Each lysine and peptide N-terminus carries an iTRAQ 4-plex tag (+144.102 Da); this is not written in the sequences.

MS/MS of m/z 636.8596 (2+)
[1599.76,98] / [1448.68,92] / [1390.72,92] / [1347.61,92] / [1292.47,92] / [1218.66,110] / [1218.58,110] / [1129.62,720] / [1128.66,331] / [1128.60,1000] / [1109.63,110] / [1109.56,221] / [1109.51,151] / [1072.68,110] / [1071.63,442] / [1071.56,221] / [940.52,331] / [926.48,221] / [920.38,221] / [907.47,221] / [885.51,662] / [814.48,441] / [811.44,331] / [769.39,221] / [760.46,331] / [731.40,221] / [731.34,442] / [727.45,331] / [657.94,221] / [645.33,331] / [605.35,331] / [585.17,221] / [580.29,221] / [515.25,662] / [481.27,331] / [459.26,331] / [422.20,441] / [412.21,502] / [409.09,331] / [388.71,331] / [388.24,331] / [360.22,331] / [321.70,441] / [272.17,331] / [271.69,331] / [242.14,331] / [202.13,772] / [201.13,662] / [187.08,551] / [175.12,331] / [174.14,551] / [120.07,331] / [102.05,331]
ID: GWASLQTIPR
Estimated confidence: 99%
Monoisotopic mass: 1271.7108 Da | Mass error: -4.8 ppm | Share of listed intensity explained: 22% | Backbone bonds with an ion: 6 of 9 | From protein: beta-fructofuranosidase (COLO4_14132, A0A1R3JTA9) | Location: 419-428 | Precursor neutral mass: 1271.705 Da | Order taken from the database: L5-I8
Peak annotations:
ion	m/z
a1	174.14
y1	175.12
b1	202.13
y2	272.17
a2	360.22
y6	727.45
b6-18	769.39
y7	814.48
y8	885.51

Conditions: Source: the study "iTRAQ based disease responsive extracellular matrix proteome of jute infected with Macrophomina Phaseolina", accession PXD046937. Organism: Corchorus olitorius. Sample details: run type: fraction series; material: seedling extracellular matrix; extract: CaCl2-extracted cell wall proteins; itraq mix: uninfected control (114), Macrophomina phaseolina infected 24 h (115), 48 h (116), 96 h (117); fraction: SCX fraction 7. The protease used was trypsin. The data come from TripleTOF 6600.